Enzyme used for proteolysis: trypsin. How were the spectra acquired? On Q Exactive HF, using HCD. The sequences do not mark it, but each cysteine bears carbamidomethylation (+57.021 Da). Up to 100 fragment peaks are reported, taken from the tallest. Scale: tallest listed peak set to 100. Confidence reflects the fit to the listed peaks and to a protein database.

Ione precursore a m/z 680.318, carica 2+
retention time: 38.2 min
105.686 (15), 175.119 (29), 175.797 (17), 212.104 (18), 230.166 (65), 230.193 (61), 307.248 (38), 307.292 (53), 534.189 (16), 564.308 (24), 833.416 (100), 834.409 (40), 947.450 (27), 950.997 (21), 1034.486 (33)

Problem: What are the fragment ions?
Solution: y1 +R 175.119; y4 +FLE 564.308; y7 +PGD 833.416; y8 +N 947.450; y9 +S 1034.486; b2 +NP 212.104

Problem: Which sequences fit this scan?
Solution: NPNSNPGDFLER (prob. 99%)

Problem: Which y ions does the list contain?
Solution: y1, y4, y7, y8 and y9.